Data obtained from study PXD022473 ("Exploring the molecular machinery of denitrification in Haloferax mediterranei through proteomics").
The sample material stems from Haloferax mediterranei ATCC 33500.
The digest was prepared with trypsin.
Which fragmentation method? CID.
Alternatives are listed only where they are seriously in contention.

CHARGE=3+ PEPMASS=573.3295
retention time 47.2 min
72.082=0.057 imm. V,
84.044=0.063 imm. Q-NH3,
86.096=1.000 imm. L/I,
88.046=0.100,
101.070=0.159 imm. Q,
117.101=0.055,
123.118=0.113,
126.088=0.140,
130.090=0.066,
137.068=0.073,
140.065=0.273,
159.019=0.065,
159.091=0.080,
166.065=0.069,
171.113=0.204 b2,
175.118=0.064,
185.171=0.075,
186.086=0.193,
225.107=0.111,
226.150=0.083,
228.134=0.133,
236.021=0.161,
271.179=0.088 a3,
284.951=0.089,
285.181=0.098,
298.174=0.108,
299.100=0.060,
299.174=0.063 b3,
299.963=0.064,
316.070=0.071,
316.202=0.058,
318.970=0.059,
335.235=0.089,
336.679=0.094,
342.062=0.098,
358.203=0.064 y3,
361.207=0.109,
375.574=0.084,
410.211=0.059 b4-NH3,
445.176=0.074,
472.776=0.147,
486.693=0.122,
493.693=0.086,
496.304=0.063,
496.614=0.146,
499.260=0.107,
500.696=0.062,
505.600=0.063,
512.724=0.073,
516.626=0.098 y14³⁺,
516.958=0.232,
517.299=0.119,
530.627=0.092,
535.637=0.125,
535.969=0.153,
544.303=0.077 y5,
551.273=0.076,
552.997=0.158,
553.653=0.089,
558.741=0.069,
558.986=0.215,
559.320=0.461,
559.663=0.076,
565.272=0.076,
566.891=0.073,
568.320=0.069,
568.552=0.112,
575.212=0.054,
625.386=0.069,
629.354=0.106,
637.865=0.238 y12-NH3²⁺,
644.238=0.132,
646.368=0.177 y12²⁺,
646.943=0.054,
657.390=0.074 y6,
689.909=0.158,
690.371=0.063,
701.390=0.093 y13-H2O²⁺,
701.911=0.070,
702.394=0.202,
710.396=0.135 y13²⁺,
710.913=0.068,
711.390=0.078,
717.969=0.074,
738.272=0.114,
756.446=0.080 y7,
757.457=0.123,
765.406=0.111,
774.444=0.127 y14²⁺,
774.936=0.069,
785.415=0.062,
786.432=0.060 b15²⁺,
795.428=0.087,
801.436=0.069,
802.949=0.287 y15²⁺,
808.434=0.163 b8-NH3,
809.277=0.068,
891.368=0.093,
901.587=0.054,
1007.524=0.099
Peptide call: LGQQGAK[Carbamyl]VHVISVNPK 0.80 or none of these 0.20
Precursor neutral mass: 1716.967 Da